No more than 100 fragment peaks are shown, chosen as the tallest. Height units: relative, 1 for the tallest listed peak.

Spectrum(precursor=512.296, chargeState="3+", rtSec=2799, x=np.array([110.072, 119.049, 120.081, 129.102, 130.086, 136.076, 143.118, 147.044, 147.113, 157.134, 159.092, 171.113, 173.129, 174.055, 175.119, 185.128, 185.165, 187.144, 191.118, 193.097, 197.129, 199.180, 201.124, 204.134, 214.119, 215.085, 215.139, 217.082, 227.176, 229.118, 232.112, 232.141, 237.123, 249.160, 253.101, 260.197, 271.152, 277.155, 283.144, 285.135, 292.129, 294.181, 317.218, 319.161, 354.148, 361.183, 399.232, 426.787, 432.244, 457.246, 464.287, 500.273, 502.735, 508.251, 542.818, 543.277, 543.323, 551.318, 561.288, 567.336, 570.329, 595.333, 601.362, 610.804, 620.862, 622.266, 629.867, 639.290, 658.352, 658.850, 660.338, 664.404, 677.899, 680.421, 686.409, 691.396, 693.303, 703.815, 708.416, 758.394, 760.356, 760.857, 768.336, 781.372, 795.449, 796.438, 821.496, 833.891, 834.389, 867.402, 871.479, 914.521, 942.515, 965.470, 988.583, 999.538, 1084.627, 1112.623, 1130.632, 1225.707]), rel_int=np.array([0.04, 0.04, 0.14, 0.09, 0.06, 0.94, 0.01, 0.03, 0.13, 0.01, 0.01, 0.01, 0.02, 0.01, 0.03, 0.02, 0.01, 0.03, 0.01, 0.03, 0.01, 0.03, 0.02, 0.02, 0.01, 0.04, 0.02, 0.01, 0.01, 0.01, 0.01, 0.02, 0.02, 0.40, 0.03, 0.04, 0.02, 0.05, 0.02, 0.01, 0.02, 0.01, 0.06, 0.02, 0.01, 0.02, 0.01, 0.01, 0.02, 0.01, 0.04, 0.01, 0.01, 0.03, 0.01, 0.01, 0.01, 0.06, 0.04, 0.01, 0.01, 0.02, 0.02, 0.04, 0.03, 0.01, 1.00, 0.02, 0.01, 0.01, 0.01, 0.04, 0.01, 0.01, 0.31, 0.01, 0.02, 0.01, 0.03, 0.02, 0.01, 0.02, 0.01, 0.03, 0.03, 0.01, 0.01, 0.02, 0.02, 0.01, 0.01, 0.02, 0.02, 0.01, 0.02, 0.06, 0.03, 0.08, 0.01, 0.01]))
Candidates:
1) YLGGRGPGILSFGLK (99%)
Modified residues: none | Monoisotopic mass: 1533.8667 Da | Matched intensity: 72% | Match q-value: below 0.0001 | Species: Cupriavidus necator | Precursor neutral mass: 1533.866 Da | Stretches of unproven order: G4-R5, G6-G8
Ion assignments:
120.08,immonium F
129.10,y1-18
130.09,y1-17
136.08,immonium Y
143.12,internal-LG-28
147.11,y1
171.11,internal-LG
173.13,internal-LS-28
199.18,internal-IL-28
201.12,internal-LS
227.18,internal-IL
249.16,a2
260.20,y2
271.15,internal-GGR
277.16,b2
292.13,internal-SFG
317.22,y3
464.29,y4
551.32,y5
601.36,y12(2+)
620.86,y13-18(2+)
629.87,y13(2+)
664.40,y6
677.90,y14-17(2+)
686.41,y14(2+)
758.39,b8
871.48,b9
988.58,y10

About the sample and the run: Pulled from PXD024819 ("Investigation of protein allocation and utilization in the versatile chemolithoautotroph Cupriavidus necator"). Sample: Cupriavidus necator H16. Sample conditions: strain: H16 (DSM 428); genome: GCA_000009285.2; material: whole cells; setting: chemostat steady state; medium: minimal medium, ammonium limitation (fructose carbon source); dilution rate: 0.20 per hour. The proteins underwent trypsin digestion. The measurements used Q Exactive HF as the mass spectrometer and HCD for fragmentation.